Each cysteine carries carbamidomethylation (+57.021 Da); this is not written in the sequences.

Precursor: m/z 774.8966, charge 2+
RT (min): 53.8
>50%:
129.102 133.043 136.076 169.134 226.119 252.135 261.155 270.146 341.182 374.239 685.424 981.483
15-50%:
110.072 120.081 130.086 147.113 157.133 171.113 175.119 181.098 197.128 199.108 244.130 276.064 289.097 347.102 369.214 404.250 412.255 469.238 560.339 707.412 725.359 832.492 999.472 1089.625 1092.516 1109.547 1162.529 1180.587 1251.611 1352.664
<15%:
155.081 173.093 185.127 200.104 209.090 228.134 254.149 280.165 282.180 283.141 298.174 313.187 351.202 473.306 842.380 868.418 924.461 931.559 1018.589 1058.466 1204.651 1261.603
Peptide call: VPTAAQGGCFSVLNK (99%)
Monoisotopic mass: 1547.7766 Da
Matched intensity: 66%
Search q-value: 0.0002
Protein: Elongation factor EFG domain-containing protein (DPMN_107684, A0A9D4QL98)
Species: Dreissena polymorpha
Precursor neutral mass: 1547.779 Da
Stretches of unproven order: G8-C9
Fragment ions: 120.081 imm F | 129.102 y1-H2O | 130.086 y1-NH3 | 133.043 imm C(cam) | 147.113 y1 | 155.081 int TA-H2O | 169.134 a2 | 171.113 int PT-CO | 173.093 int TA | 181.098 int PT-H2O | 197.128 b2 | 199.108 int PT | 200.104 int AQ | 228.134 int LN | 244.130 y2-NH3 | 252.135 int PTA-H2O | 261.155 y2 | 270.146 int PTA | 280.165 b3-H2O | 298.174 b3 | 341.182 int PTAA | 351.202 b4-H2O | 369.214 b4 | 374.239 y3 | 469.238 int PTAAQ | 473.306 y4 | 560.339 y5 | 707.412 y6 | 725.359 y14++ | 842.380 b9 | 924.461 y8 | 981.483 y9 | 1058.466 b11-H2O | 1092.516 y10-NH3 | 1109.547 y10 | 1180.587 y11 | 1251.611 y12 | 1352.664 y13

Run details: Taxon: Dreissena polymorpha. Cleavage enzyme: trypsin. The measurements were made on Q Exactive HF.